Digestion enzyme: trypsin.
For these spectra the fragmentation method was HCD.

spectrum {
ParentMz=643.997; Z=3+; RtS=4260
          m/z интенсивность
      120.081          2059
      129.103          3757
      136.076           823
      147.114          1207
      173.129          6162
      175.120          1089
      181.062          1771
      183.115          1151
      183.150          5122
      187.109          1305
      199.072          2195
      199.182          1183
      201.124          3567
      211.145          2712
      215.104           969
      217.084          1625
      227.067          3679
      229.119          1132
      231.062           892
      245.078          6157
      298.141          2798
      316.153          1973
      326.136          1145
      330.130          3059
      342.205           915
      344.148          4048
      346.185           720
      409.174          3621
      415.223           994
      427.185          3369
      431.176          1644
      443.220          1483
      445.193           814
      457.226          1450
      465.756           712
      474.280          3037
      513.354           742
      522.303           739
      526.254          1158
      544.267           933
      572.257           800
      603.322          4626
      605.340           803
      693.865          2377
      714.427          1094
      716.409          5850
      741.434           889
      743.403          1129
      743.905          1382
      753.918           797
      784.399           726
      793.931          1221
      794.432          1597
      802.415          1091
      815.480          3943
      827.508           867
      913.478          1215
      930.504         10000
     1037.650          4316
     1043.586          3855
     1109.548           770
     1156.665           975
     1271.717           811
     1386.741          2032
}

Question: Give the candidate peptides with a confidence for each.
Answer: EDVTVDDLIDVIEGNRK, firm

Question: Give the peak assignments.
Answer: {"930.504": "y8", "173.129": "VT-CO internal", "245.078": "b2", "716.409": "y6", "603.322": "y5", "344.148": "b3", "815.480": "y7", "1043.586": "y9", "129.103": "y1-H2O", "227.067": "b2-H2O", "201.124": "VT internal", "427.185": "b4-H2O", "330.130": "VDD internal", "474.280": "y4", "693.865": "y12²⁺", "1386.741": "y12", "316.153": "a3", "431.176": "TVDD internal", "217.084": "a2", "794.432": "y14²⁺+i", "743.905": "y13²⁺+i", "187.109": "DV-CO internal", "793.931": "y14²⁺", "913.478": "y8-NH3", "147.114": "y1", "526.254": "b5-H2O", "183.115": "VT-H2O internal", "326.136": "b3-H2O", "229.119": "DL internal", "743.403": "y13²⁺", "415.223": "DVTV internal", "1156.665": "y10", "215.104": "DV internal", "544.267": "b5", "342.205": "DLI internal", "231.062": "DD internal", "445.193": "b4", "1271.717": "y11", "522.303": "y9²⁺", "465.756": "y8²⁺"}

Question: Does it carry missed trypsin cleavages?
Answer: Yes, 1: after R16.

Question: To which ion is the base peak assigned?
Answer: The ion y8 gives the peak at m/z 930.504; it corresponds to the last 8 residues (DVIEGNRK), charge 1+.

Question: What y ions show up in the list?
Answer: y1, y4, y5, y6, y7, y8, y9, y10, y11, y12, y13 and y14.